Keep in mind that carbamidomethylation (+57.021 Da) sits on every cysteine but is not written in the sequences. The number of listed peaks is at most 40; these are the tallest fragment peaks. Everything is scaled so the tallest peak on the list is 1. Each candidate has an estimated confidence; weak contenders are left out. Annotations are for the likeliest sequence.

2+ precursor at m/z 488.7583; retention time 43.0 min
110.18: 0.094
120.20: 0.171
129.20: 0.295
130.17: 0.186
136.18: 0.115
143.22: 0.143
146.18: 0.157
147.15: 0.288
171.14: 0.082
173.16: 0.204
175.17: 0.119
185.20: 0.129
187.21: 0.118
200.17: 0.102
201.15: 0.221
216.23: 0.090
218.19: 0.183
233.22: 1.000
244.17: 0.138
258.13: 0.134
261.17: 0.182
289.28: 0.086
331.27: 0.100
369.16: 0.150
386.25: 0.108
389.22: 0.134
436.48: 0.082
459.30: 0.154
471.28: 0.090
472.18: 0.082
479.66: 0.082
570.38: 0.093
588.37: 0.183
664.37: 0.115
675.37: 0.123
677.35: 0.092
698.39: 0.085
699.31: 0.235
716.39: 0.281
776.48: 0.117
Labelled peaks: F immonium 120.20, y1-H2O 129.20, y1 147.15, y2-H2O 200.17, y2-NH3 201.15, y2 218.19, a2 233.22, b2 261.17, y3 331.27, b3 389.22, y4 459.30, parent-H2O++ 479.66, y5-H2O 570.38, y5 588.37, y6-H2O 698.39, y6 716.39
Ranked matches:
* (+26)-SFQEQLAK, probability 0.85
PTMs: an acetaldehyde adduct on the N-terminus | Calculated mass: 975.5025 Da | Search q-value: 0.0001 | Stretches of unproven order: S1-F2

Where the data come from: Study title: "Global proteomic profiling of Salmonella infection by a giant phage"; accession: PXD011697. This one is from Salmonella phage SPN3US. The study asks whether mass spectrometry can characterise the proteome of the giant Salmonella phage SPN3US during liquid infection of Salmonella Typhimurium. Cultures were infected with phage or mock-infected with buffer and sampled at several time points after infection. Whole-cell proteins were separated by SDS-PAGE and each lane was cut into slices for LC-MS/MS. Experimental condition: material: cells; medium: M9CA medium with glucose. Protease: trypsin. The mass spectrometer used for acquisition was Orbitrap Fusion Lumos. Expect fragment mass errors of up to 0.5 m/z.